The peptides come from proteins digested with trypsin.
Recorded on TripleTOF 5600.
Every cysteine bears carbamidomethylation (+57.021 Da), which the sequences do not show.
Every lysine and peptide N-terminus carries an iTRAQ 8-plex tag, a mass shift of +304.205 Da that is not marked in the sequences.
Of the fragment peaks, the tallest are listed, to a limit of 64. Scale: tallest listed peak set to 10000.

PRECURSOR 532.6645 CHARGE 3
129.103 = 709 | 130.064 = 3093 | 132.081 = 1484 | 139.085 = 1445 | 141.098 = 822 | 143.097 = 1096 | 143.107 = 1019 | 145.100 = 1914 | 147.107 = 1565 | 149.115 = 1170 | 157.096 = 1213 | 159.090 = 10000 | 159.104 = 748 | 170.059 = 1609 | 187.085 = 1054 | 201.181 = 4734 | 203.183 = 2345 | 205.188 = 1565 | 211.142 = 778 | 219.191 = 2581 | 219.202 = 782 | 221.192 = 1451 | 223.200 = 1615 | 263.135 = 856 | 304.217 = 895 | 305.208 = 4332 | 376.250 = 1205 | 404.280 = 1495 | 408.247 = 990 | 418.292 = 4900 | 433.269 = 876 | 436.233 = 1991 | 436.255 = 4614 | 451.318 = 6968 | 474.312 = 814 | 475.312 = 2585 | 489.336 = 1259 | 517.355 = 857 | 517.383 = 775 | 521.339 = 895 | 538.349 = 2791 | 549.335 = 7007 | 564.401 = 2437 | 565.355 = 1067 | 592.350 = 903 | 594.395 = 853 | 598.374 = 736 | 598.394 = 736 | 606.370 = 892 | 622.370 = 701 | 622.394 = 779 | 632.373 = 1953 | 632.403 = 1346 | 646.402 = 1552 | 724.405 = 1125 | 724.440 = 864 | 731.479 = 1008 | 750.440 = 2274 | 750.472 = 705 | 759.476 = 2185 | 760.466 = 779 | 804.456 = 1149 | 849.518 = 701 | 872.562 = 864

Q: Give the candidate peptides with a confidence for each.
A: MLPLIWSK - 0.99

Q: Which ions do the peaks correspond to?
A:
* 159.09 = Imm-W
* 436.26 = b1
* 451.32 = y1
* 521.34 = a2
* 538.35 = y2
* 549.34 = b2
* 646.40 = b3
* 724.44 = y3
* 731.48 = a4
* 759.48 = b4
* 872.56 = b5

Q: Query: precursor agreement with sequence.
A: Theory gives m/z 532.6650; the error is then -0.9 ppm.